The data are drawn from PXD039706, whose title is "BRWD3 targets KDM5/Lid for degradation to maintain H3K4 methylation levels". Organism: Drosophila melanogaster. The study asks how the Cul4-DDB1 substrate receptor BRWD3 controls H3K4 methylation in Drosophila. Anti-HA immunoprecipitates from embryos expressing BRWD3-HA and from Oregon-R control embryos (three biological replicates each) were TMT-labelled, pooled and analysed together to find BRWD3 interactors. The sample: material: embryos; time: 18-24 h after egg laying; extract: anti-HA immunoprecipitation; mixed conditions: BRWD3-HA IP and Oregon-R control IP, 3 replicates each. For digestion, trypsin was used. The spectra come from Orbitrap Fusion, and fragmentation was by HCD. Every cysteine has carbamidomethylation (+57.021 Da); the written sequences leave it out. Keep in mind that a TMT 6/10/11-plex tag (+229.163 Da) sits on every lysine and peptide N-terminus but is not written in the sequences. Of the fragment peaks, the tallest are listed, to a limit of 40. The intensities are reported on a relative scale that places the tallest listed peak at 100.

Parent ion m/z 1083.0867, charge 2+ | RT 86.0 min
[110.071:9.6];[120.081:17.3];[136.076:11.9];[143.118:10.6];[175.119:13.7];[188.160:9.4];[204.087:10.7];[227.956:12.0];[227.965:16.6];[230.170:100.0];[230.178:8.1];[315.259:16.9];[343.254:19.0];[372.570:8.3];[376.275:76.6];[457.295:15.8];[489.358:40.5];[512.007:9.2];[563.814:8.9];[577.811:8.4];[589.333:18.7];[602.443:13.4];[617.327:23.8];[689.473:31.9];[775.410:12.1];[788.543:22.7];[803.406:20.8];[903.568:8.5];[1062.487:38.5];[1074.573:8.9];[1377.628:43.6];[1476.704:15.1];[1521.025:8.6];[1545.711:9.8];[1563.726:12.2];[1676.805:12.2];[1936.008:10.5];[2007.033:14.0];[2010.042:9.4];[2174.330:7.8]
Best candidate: LNCWGSDLSDVSIIK
Estimated confidence: high
Formula: C90[13C]8H159N21[15N]2O29S; Error: -0.7 ppm; Intensity explained: 73%; Bond coverage: 11 of 14; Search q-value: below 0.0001; Neutral mass: 2164.159 Da
Marked peaks: y1 at 376.275, y2 at 489.358, y3 at 602.443, y4 at 689.473, y5 at 788.543, y6 at 903.568, b1 at 343.254, b2 at 457.295, b3 at 617.327, b4 at 803.406, b7 at 1062.487, b10 at 1377.628, b11 at 1476.704, b12 at 1563.726, b13 at 1676.805, b12-H2O at 1545.711, a1 at 315.259, a3 at 589.333, a4 at 775.410, prec-NH3^2+ at 1074.573, intact tag at 230.170